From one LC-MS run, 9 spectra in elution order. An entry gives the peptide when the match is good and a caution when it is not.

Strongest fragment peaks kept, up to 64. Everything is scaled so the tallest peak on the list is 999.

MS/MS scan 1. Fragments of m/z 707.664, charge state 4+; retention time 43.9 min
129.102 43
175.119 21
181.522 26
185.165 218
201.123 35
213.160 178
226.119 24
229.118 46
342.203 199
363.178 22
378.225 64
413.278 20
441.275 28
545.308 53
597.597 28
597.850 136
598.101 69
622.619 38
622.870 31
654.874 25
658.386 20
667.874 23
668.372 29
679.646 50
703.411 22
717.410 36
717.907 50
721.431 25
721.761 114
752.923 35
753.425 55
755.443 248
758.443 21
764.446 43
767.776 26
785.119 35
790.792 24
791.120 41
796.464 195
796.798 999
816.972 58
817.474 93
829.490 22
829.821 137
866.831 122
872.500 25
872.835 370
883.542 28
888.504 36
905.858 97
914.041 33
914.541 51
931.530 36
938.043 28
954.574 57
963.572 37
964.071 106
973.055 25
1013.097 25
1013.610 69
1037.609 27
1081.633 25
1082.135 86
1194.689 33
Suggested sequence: IVEVPQHVVHEK[+42.0470]VTHVAKPIIQER, probability 0.80
Annotation:
129.102 43 none
175.119 21 y1
181.522 26 none
185.165 218 a2
201.123 35 none
213.160 178 b2
226.119 24 none
229.118 46 none
342.203 199 b3
363.178 22 int(PQH)
378.225 64 y6++
413.278 20 a4
441.275 28 b4
545.308 53 y4
597.597 28 none
597.850 136 none
598.101 69 none
622.619 38 none
622.870 31 none
654.874 25 none
658.386 20 y5
667.874 23 none
668.372 29 none
679.646 50 none
703.411 22 prec-NH3++++
717.410 36 none
717.907 50 none
721.431 25 y18+++
721.761 114 none
752.923 35 none
753.425 55 none
755.443 248 y6
758.443 21 none
764.446 43 none
767.776 26 none
785.119 35 none
790.792 24 none
791.120 41 none
796.464 195 y20+++
796.798 999 none
816.972 58 none
817.474 93 none
829.490 22 y21+++
829.821 137 none
866.831 122 none
872.500 25 y22+++
872.835 370 none
883.542 28 y7
888.504 36 none
905.858 97 none
914.041 33 y15++
914.541 51 y15++ iso1
931.530 36 none
938.043 28 none
954.574 57 y8
963.572 37 y16++
964.071 106 none
973.055 25 b17++
1013.097 25 y17++
1013.610 69 none
1037.609 27 none
1081.633 25 y18++
1082.135 86 none
1194.689 33 none

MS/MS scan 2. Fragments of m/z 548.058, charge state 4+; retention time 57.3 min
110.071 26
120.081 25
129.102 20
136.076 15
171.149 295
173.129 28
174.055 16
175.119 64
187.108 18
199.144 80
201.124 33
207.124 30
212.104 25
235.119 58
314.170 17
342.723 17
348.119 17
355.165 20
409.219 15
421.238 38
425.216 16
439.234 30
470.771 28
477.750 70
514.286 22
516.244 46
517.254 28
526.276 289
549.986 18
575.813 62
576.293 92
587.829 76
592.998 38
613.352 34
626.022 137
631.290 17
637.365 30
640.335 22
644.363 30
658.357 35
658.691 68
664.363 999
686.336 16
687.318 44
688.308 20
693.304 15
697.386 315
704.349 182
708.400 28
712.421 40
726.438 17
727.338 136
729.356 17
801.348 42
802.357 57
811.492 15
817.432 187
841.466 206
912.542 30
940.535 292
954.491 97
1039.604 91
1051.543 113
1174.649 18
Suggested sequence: VVDVEK[+42.0470]VVEVPHIQHTYR, probability 0.85
Elemental formula: C100H161N27O28; Explained intensity: 69%; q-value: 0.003; Organism: Toxoplasma gondii
Annotation:
110.071 26 Imm-H
120.081 25 none
129.102 20 none
136.076 15 Imm-Y
171.149 295 a2
173.129 28 none
174.055 16 none
175.119 64 y1
187.108 18 none
199.144 80 b2
201.124 33 none
207.124 30 int(PH-CO)
212.104 25 none
235.119 58 int(PH)
314.170 17 b3
342.723 17 none
348.119 17 none
355.165 20 none
409.219 15 y6++
421.238 38 none
425.216 16 none
439.234 30 y3
470.771 28 none
477.750 70 y7++
514.286 22 int(DVEK[+42.0470])
516.244 46 none
517.254 28 none
526.276 289 y8++
549.986 18 y13+++
575.813 62 y9++
576.293 92 y4
587.829 76 none
592.998 38 y14+++
613.352 34 none
626.022 137 y15+++
631.290 17 none
637.365 30 none
640.335 22 y10++
644.363 30 none
658.357 35 none
658.691 68 none
664.363 999 y16+++
686.336 16 y5-H2O
687.318 44 y5-NH3
688.308 20 none
693.304 15 none
697.386 315 y17+++
704.349 182 y5
708.400 28 none
712.421 40 b6
726.438 17 none
727.338 136 none
729.356 17 none
801.348 42 none
802.357 57 none
811.492 15 b7
817.432 187 y6
841.466 206 none
912.542 30 none
940.535 292 none
954.491 97 y7
1039.604 91 b9
1051.543 113 y8
1174.649 18 none

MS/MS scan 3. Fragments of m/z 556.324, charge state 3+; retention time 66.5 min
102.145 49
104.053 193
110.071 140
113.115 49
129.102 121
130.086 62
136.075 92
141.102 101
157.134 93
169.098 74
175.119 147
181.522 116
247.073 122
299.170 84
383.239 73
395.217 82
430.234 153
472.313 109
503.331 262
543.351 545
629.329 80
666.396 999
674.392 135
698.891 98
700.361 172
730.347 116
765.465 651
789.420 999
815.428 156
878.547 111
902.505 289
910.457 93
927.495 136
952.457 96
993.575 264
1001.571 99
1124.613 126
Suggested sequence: K[+42.0470]TVTAMDIVYSLKR, probability 0.45
Annotation:
102.145 49 none
104.053 193 Imm-M
110.071 140 none
113.115 49 none
129.102 121 none
130.086 62 none
136.075 92 Imm-Y
141.102 101 none
157.134 93 none
169.098 74 none
175.119 147 y1
181.522 116 none
247.073 122 int(MD)
299.170 84 none
383.239 73 y6++
395.217 82 b7++
430.234 153 none
472.313 109 b4
503.331 262 y4
543.351 545 b5
629.329 80 none
666.396 999 y5
674.392 135 b6
698.891 98 none
700.361 172 none
730.347 116 none
765.465 651 y6
789.420 999 b7
815.428 156 none
878.547 111 y7
902.505 289 b8
910.457 93 none
927.495 136 none
952.457 96 none
993.575 264 y8
1001.571 99 b9
1124.613 126 y9

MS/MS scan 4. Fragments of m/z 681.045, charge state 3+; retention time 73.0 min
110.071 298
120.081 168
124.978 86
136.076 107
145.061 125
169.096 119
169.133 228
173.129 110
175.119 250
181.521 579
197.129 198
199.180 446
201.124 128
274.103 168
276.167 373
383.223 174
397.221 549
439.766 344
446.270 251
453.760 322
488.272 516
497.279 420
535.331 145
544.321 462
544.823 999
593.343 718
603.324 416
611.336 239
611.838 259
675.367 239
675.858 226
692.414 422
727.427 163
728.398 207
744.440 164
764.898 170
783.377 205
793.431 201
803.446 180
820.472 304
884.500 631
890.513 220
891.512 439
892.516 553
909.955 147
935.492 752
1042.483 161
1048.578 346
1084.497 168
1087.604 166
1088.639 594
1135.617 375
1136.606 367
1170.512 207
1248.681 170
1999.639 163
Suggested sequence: NIK[+42.0470]HSGNLSLDQVFSIAR, probability 0.85
Elemental formula: C90H149N27O27; Explained intensity: 53%; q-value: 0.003; Organism: Toxoplasma gondii
Annotation:
110.071 298 Imm-H
120.081 168 Imm-F
124.978 86 none
136.076 107 none
145.061 125 int(SG)
169.096 119 none
169.133 228 none
173.129 110 int(LS-CO)
175.119 250 y1
181.521 579 none
197.129 198 none
199.180 446 none
201.124 128 int(LS)
274.103 168 none
276.167 373 none
383.223 174 none
397.221 549 b7++
439.766 344 none
446.270 251 y4
453.760 322 b8++
488.272 516 b9-H2O++
497.279 420 b9++
535.331 145 b4
544.321 462 none
544.823 999 b10-H2O++
593.343 718 y5
603.324 416 none
611.336 239 b11++
611.838 259 b11++ iso1
675.367 239 b12++
675.858 226 none
692.414 422 y6
727.427 163 none
728.398 207 none
744.440 164 none
764.898 170 none
783.377 205 none
793.431 201 b7
803.446 180 y7-NH3
820.472 304 y7
884.500 631 none
890.513 220 none
891.512 439 none
892.516 553 none
909.955 147 none
935.492 752 y8
1042.483 161 none
1048.578 346 y9
1084.497 168 none
1087.604 166 none
1088.639 594 b10-H2O
1135.617 375 y10
1136.606 367 none
1170.512 207 none
1248.681 170 y11
1999.639 163 none

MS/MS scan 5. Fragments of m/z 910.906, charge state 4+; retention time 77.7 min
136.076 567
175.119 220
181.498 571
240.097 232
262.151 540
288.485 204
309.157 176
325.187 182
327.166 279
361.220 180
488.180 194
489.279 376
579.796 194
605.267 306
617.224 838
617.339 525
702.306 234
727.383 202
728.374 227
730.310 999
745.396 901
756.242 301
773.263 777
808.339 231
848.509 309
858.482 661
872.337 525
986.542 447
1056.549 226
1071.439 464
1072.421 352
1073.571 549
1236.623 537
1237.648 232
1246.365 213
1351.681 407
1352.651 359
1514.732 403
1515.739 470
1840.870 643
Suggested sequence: M[+31.9898]GSMGNYVAQPEGGM[+15.9949]EIPTQYDYSQLQQQVSR, probability 0.45; or MGSM[+31.9898]GNYVAQPEGGM[+15.9949]EIPTQYDYSQLQQQVSR, probability 0.40
The doubt is over which residue is modified.
Organism: Toxoplasma gondii
Annotation under the best match:
136.076 567 Imm-Y
175.119 220 y1
181.498 571 none
240.097 232 none
262.151 540 y2
288.485 204 none
309.157 176 int(PTQ-H2O)
325.187 182 none
327.166 279 int(PTQ)
361.220 180 y3
488.180 194 int(PEGGM[+15.9949])
489.279 376 y4
579.796 194 none
605.267 306 none
617.224 838 int(PEGGM[+15.9949]E)
617.339 525 y5
702.306 234 none
727.383 202 y6-H2O
728.374 227 y6-NH3
730.310 999 none
745.396 901 y6
756.242 301 b7-NH3
773.263 777 b7
808.339 231 none
848.509 309 none
858.482 661 y7
872.337 525 b8
986.542 447 y8
1056.549 226 y9-NH3
1071.439 464 b10
1072.421 352 none
1073.571 549 y9
1236.623 537 y10
1237.648 232 none
1246.365 213 none
1351.681 407 y11
1352.651 359 none
1514.732 403 y12
1515.739 470 y12 iso1
1840.870 643 y15

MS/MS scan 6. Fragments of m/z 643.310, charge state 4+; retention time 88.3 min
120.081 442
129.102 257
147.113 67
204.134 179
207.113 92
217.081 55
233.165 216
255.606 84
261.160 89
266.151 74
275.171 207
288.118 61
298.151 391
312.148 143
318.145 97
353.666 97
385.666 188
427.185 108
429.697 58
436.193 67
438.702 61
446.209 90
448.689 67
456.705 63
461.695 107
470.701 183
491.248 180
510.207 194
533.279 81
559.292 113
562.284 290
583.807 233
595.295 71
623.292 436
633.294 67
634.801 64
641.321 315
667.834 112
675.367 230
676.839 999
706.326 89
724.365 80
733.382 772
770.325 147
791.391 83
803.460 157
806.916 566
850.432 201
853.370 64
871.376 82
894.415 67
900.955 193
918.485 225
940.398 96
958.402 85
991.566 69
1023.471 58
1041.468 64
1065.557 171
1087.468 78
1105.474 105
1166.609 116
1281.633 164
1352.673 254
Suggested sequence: KSM[+31.9898]MIM[+15.9949]TSFIADTFDKIASEAGK, probability 0.45; or KSMM[+31.9898]IM[+15.9949]TSFIADTFDKIASEAGK, probability 0.40
The doubt is over which residue is modified.
Organism: Toxoplasma gondii
Annotation under the best match:
120.081 442 Imm-F
129.102 257 y1-H2O
147.113 67 y1
204.134 179 y2
207.113 92 none
217.081 55 int(DT)
233.165 216 int(FI-CO)
255.606 84 b4++
261.160 89 int(FI)
266.151 74 none
275.171 207 y3
288.118 61 int(ADT)
298.151 391 none
312.148 143 b5++
318.145 97 none
353.666 97 none
385.666 188 b6++
427.185 108 b7-H2O++
429.697 58 none
436.193 67 b7++
438.702 61 none
446.209 90 none
448.689 67 none
456.705 63 none
461.695 107 none
470.701 183 b8-H2O++
491.248 180 y5
510.207 194 b4
533.279 81 y10++
559.292 113 none
562.284 290 y6
583.807 233 y11++
595.295 71 a5
623.292 436 b5
633.294 67 none
634.801 64 none
641.321 315 y12++
667.834 112 y13-H2O++
675.367 230 y7
676.839 999 y13++
706.326 89 b6-CH4SO
724.365 80 none
733.382 772 y14++
770.325 147 b6
791.391 83 none
803.460 157 y8
806.916 566 y15++
850.432 201 y16++
853.370 64 b7-H2O
871.376 82 b7
894.415 67 none
900.955 193 y17++
918.485 225 y9
940.398 96 b8-H2O
958.402 85 b8
991.566 69 none
1023.471 58 none
1041.468 64 none
1065.557 171 y10
1087.468 78 b9-H2O
1105.474 105 b9
1166.609 116 y11
1281.633 164 y12
1352.673 254 y13

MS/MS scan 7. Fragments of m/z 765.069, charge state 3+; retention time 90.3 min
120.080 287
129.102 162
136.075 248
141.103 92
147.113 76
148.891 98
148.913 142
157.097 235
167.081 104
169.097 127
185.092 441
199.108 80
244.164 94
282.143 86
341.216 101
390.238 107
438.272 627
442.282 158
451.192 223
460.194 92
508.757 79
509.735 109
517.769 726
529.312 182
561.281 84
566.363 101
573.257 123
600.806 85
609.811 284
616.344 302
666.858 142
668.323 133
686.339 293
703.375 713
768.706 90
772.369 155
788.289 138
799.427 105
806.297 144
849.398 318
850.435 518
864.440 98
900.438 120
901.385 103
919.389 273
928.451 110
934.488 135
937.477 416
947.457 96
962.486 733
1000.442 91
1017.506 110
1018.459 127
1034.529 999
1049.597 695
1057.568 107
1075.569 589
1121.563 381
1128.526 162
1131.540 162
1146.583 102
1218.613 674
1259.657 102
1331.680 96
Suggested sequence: QM[+15.9949]DAADGTLVLLPATTLQPPPK, probability 0.90
Elemental formula: C101H169N25O33S; Explained intensity: 19%; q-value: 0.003; Organism: Toxoplasma gondii
Annotation:
120.080 287 none
129.102 162 y1-H2O
136.075 248 none
141.103 92 none
147.113 76 y1
148.891 98 none
148.913 142 none
157.097 235 none
167.081 104 none
169.097 127 none
185.092 441 none
199.108 80 none
244.164 94 y2
282.143 86 none
341.216 101 y3
390.238 107 none
438.272 627 y4
442.282 158 none
451.192 223 none
460.194 92 none
508.757 79 none
509.735 109 none
517.769 726 none
529.312 182 none
561.281 84 none
566.363 101 none
573.257 123 none
600.806 85 none
609.811 284 none
616.344 302 none
666.858 142 none
668.323 133 none
686.339 293 none
703.375 713 none
768.706 90 none
772.369 155 none
788.289 138 b8-H2O
799.427 105 none
806.297 144 b8
849.398 318 none
850.435 518 none
864.440 98 none
900.438 120 none
901.385 103 b9-H2O
919.389 273 b9
928.451 110 none
934.488 135 none
937.477 416 none
947.457 96 none
962.486 733 none
1000.442 91 b10-H2O
1017.506 110 none
1018.459 127 b10
1034.529 999 none
1049.597 695 y10
1057.568 107 none
1075.569 589 none
1121.563 381 none
1128.526 162 none
1131.540 162 b11
1146.583 102 none
1218.613 674 none
1259.657 102 none
1331.680 96 none
Another precursor seems to contribute: VDDDKLYLLPSPSFSSSPLGR, 3+, precursor 765.06. Ions: 529.312 y5; 616.344 y6; 686.339 b6; 703.375 y7; 849.398 b7; 850.435 y8; 937.477 y9; 962.486 b8; 1034.529 y10; 1075.569 b9; 1121.563 y11; 1218.613 y12; 1259.657 b11

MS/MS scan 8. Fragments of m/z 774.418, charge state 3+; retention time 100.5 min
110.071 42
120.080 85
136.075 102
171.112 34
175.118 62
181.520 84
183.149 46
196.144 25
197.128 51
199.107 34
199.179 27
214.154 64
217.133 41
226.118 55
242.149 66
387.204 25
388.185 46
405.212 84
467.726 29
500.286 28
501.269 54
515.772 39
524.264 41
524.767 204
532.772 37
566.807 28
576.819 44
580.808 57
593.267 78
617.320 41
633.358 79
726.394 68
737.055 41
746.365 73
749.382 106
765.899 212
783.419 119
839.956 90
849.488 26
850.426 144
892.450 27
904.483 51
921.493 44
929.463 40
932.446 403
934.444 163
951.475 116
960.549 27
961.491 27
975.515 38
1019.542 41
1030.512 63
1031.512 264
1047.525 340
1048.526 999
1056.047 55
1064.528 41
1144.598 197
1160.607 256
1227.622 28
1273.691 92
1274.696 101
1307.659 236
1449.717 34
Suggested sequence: TEHPQPPFLLLPTTGC[+57.0215]LMIR, probability 0.90
Elemental formula: C105H169N27O28S2; Explained intensity: 48%; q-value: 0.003; Organism: Toxoplasma gondii
Annotation:
110.071 42 Imm-H
120.080 85 Imm-F
136.075 102 none
171.112 34 int(PT-CO)
175.118 62 y1
181.520 84 none
183.149 46 none
196.144 25 none
197.128 51 none
199.107 34 int(PT)
199.179 27 none
214.154 64 none
217.133 41 none
226.118 55 int(PQ)
242.149 66 none
387.204 25 none
388.185 46 none
405.212 84 none
467.726 29 b8++
500.286 28 none
501.269 54 none
515.772 39 none
524.264 41 b9++
524.767 204 y9++
532.772 37 none
566.807 28 none
576.819 44 none
580.808 57 b10++
593.267 78 b5
617.320 41 none
633.358 79 none
726.394 68 none
737.055 41 none
746.365 73 none
749.382 106 y6
765.899 212 none
783.419 119 none
839.956 90 none
849.488 26 none
850.426 144 y7
892.450 27 none
904.483 51 none
921.493 44 none
929.463 40 none
932.446 403 none
934.444 163 b8
951.475 116 y8
960.549 27 none
961.491 27 none
975.515 38 none
1019.542 41 none
1030.512 63 none
1031.512 264 none
1047.525 340 b9
1048.526 999 y9
1056.047 55 none
1064.528 41 none
1144.598 197 none
1160.607 256 b10
1227.622 28 none
1273.691 92 b11
1274.696 101 y11
1307.659 236 none
1449.717 34 none

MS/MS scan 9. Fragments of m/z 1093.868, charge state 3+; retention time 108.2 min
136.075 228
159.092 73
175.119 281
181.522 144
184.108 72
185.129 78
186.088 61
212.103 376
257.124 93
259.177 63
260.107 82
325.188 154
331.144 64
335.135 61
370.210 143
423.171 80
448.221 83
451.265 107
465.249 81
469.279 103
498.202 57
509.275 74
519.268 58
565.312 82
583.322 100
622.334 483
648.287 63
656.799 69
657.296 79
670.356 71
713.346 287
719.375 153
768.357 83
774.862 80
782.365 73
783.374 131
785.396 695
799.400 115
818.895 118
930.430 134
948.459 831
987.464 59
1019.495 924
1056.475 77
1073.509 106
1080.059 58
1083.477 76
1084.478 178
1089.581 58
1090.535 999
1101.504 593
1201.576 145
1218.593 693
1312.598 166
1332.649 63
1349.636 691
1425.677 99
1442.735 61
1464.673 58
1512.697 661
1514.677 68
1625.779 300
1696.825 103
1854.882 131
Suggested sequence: LAGQVNSEMGNPNLGTALYMQAAYYGNYIR, probability 0.90
Elemental formula: C144H219N39O45S2; Explained intensity: 84%; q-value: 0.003; Organism: Toxoplasma gondii
Annotation:
136.075 228 Imm-Y
159.092 73 none
175.119 281 y1
181.522 144 none
184.108 72 int(NP-CO)
185.129 78 b2
186.088 61 int(GQ)
212.103 376 int(NP)
257.124 93 int(AGQ)
259.177 63 none
260.107 82 int(MQ)
325.188 154 int(PNL)
331.144 64 int(MQA)
335.135 61 int(YGN)
370.210 143 b4
423.171 80 int(YMQ)
448.221 83 int(GNYI)
451.265 107 y3
465.249 81 none
469.279 103 b5
498.202 57 int(YYGN)
509.275 74 none
519.268 58 none
565.312 82 y4
583.322 100 b6
622.334 483 y5
648.287 63 none
656.799 69 none
657.296 79 none
670.356 71 b7
713.346 287 none
719.375 153 none
768.357 83 none
774.862 80 none
782.365 73 b8-NH3
783.374 131 none
785.396 695 y6
799.400 115 b8
818.895 118 none
930.430 134 b9
948.459 831 y7
987.464 59 b10
1019.495 924 y8
1056.475 77 none
1073.509 106 y9-NH3
1080.059 58 none
1083.477 76 b11-H2O
1084.478 178 b11-NH3
1089.581 58 none
1090.535 999 y9
1101.504 593 b11
1201.576 145 y10-NH3
1218.593 693 y10
1312.598 166 b13
1332.649 63 none
1349.636 691 y11
1425.677 99 b14
1442.735 61 none
1464.673 58 none
1512.697 661 y12
1514.677 68 none
1625.779 300 y13
1696.825 103 y14
1854.882 131 y16

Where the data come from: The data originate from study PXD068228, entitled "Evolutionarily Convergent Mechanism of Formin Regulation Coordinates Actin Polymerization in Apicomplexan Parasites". Derived from Toxoplasma gondii ME49. Experimental condition: strain: ME49; extract: in-gel tryptic digest. Digestion enzyme: trypsin. Instrument = Orbitrap Eclipse.